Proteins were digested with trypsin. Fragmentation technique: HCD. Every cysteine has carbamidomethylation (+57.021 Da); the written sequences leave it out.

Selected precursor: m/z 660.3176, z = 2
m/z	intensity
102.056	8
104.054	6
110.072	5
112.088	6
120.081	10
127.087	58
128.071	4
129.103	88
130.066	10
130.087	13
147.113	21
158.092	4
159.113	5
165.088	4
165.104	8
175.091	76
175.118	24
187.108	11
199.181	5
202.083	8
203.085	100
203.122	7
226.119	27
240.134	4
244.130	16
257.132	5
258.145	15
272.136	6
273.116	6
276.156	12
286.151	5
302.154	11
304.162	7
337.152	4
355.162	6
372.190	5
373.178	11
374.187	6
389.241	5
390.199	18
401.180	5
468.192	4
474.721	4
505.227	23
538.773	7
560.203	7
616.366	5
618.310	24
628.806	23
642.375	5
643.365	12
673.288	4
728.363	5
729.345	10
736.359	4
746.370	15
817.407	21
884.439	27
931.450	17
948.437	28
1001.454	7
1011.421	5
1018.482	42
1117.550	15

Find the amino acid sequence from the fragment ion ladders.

At charge 2+, a precursor m/z of 660.3176 gives a neutral mass of 1318.621 Da.

Take water plus a proton (19.018) as the start and read the y series from the C-terminus:
y1 147.113: +128.095 = K
y2 276.156: +129.043 = E
y3 390.199: +114.043 = N
y4 505.227: +115.028 = D
y5 618.310: +113.083 = L/I
y6 746.370: +128.060 = Q
y7 817.407: +71.037 = A
y8 931.450: +114.043 = N
y9 1018.482: +87.032 = S
y10 1117.550: +99.068 = V
From: last y ion; to: whole peptide (MH+); difference: 202.08 = a gap that may be A + M, or D + S, or T + T (this step gives no order)

The b series goes from the N-terminus, and its starting value is a proton (1.007):
b2 203.085: +202.078 = a gap that may be A + M, or D + S, or T + T (this step gives no order)
b3 302.154: +99.069 = V

These singly charged ions give only part of the sequence: [gap 202.078]VSNAQLDNEK. Mass does not tell L from I, so L stands for either.

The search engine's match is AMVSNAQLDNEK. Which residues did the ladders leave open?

202.078: AM, 202.078 by calculation
The peptide's calculated mass is 1318.619 Da.

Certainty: 99%
Ions assigned: 102.056 Imm-E | 104.054 Imm-M | 129.103 y1-H2O | 130.087 y1-NH3 | 147.113 y1 | 159.113 int(VS-CO) | 175.091 a2 | 187.108 int(VS) | 202.083 int(SN) | 203.085 b2 | 258.145 y2-H2O | 276.156 y2 | 302.154 b3 | 372.190 y3-H2O | 390.199 y3 | 401.180 int(SNAQ) | 505.227 y4 | 618.310 y5 | 728.363 y6-H2O | 729.345 y6-NH3 | 746.370 y6 | 817.407 y7 | 931.450 y8 | 1001.454 y9-NH3 | 1018.482 y9 | 1117.550 y10